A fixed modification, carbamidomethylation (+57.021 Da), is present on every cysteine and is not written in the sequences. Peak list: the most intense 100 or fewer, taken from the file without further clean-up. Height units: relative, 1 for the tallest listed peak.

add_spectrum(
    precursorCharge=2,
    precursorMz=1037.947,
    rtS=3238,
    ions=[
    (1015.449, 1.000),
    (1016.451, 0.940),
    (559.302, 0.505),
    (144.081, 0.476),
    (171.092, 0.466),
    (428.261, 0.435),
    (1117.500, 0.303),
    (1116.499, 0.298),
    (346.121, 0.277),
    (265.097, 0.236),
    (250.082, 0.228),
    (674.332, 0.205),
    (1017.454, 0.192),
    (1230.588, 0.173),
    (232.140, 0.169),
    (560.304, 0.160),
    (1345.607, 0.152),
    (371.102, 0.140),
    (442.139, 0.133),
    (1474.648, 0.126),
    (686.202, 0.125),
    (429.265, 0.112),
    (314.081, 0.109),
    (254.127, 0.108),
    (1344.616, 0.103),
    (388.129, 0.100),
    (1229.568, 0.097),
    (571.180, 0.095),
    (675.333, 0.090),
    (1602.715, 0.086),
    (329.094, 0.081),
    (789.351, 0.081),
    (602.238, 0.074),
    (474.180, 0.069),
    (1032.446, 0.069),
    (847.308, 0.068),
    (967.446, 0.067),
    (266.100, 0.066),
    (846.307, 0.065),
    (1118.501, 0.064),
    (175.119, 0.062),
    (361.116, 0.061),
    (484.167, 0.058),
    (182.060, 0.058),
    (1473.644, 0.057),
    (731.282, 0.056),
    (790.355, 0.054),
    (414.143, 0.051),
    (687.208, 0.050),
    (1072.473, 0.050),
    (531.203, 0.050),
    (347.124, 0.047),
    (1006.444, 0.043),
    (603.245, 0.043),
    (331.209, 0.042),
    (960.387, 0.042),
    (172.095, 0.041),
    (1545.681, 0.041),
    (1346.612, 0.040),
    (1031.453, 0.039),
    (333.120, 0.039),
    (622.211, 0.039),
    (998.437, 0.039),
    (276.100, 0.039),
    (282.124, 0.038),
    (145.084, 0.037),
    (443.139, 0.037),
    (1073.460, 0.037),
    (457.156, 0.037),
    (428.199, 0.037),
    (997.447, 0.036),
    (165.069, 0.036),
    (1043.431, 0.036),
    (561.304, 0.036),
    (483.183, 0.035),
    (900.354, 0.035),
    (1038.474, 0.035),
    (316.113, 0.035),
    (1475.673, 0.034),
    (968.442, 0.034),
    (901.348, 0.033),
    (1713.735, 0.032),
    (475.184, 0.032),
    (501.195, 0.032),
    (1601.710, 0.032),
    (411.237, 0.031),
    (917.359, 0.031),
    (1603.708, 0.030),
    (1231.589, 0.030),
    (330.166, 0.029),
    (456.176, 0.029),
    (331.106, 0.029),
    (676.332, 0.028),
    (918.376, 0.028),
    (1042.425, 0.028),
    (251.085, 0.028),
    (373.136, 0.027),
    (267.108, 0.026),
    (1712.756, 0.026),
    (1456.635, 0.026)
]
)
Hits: {"(+27.99)-WMQGAEDLTPEDDMPVGR": "high"}
Modified residues: formylation on the N-terminus
Chemical formula: C87H131N23O32S2
Monoisotopic mass: 2073.8772 Da
Explained intensity: 57%
Cleavages seen: 15 of 17
Order not shown by the fragments: W1-M2, P10-E11
Labelled peaks:
- y1, 175.119
- y2, 232.140
- int(AED), 316.113
- int(DLT), 330.166
- y3, 331.209
- b2, 346.121
- b2 M+1, 347.124
- int(GAED), 373.136
- y4-NH3, 411.237
- y4, 428.261
- y4 M+1, 429.265
- b3-NH3, 457.156
- b3, 474.180
- b3 M+1, 475.184
- b4, 531.203
- y5, 559.302
- y5 M+1, 560.304
- y5 M+2, 561.304
- b5, 602.238
- b5 M+1, 603.245
- y6, 674.332
- y6 M+1, 675.333
- y6 M+2, 676.332
- b6, 731.282
- y7, 789.351
- y7 M+1, 790.355
- b7, 846.307
- b7 M+1, 847.308
- y9-H2O, 997.447
- y9, 1015.449
- y9 M+1, 1016.451
- y9 M+2, 1017.454
- b9-H2O, 1042.425
- b9-H2O M+1, 1043.431
- y10, 1116.499
- y10 M+1, 1117.500
- y10 M+2, 1118.501
- y12, 1344.616
- y13-NH3, 1456.635
- y13, 1473.644
- y15, 1601.710
- y16-NH3, 1712.756

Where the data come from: The study covers Mus musculus and Rattus norvegicus. Proteins were digested with trypsin.